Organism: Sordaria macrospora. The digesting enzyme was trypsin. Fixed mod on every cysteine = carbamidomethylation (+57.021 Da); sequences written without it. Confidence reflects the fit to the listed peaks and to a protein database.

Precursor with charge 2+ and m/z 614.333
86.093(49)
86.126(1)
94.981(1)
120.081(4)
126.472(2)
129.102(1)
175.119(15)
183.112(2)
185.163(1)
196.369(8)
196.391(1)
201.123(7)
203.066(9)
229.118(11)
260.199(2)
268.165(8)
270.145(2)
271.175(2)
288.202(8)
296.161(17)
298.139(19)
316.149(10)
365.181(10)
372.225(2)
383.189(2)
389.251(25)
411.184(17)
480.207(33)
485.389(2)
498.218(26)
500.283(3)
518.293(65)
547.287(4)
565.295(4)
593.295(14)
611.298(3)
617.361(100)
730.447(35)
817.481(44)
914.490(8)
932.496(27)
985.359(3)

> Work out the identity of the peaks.
175.119 -> y1 +R, 288.202 -> y2 +L, 389.251 -> y3 +T, 518.293 -> y4 +E, 617.361 -> y5 +V, 730.447 -> y6 +L, 817.481 -> y7 +S, 932.496 -> y8 +D, 296.161 -> b3 +(pyro)-QAL, 411.184 -> b4 +D, 498.218 -> b5 +S, 611.298 -> b6 +L, 271.175 -> y2-17, 372.225 -> y3-17, 500.283 -> y4-18, 914.490 -> y8-18, 480.207 -> b5-18, 593.295 -> b6-18, 268.165 -> a3, 383.189 -> a4, 183.112 -> int(SL-18), 201.123 -> int(SL), 203.066 -> int(DS), 229.118 -> int(LD), 298.139 -> int(LDS-18), 316.149 -> int(LDS)

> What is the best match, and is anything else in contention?
(pyro)-QALDSLVETLR
ID confidence: 99%

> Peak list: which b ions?
b3, b4, b5 and b6.

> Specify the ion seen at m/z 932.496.
For m/z 932.496, the assignment is y8: the last 8 residues (DSLVETLR), charge 1+.

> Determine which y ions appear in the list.
y1, y2, y3, y4, y5, y6, y7 and y8.